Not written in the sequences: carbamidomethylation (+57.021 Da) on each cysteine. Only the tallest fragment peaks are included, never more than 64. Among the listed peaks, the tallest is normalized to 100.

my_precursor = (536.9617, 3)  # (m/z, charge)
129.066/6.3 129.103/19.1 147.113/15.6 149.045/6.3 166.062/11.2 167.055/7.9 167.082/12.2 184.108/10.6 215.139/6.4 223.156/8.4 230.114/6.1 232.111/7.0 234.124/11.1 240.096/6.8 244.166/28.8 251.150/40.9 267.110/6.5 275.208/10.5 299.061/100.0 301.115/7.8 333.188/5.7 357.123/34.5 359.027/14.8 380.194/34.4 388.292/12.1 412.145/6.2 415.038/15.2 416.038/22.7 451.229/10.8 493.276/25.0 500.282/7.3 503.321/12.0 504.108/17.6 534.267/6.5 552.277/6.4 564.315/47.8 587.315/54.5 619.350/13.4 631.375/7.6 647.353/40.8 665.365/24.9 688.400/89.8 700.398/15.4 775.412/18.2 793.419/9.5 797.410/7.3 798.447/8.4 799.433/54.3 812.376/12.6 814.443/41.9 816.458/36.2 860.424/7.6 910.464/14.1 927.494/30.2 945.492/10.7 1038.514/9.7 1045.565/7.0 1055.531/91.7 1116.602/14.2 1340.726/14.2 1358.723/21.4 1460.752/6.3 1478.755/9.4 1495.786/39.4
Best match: LHELATQQGQDLKK
How sure: high, 99%
Modifications: none; Calculated mass: 1607.8631 Da; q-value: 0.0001; Residues the ladder does not order: none
Peak assignments: 129.103 is y1-H2O; 147.113 is y1; 223.156 is a2; 230.114 is int. TQ; 251.150 is b2; 267.110 is int. HE; 275.208 is y2; 301.115 is int. GQD; 333.188 is b6 2+; 380.194 is b3; 388.292 is y3; 451.229 is int. HELA; 493.276 is b4; 503.321 is y4; 564.315 is b5; 631.375 is y5; 647.353 is b6-H2O; 665.365 is b6; 688.400 is y6; 775.412 is b7-H2O; 793.419 is b7; 798.447 is y7-H2O; 799.433 is y7-NH3; 816.458 is y7; 927.494 is y8-NH3; 1045.565 is y9; 1116.602 is y10; 1340.726 is y12-H2O; 1358.723 is y12; 1478.755 is y13-NH3; 1495.786 is y13

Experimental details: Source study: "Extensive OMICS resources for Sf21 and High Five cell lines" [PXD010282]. The study's record names Spodoptera frugiperda and Trichoplusia ni. Proteins were digested with trypsin. These are deconvoluted peaks, so an ion of higher charge, the precursor included, can appear at its 1+ m/z.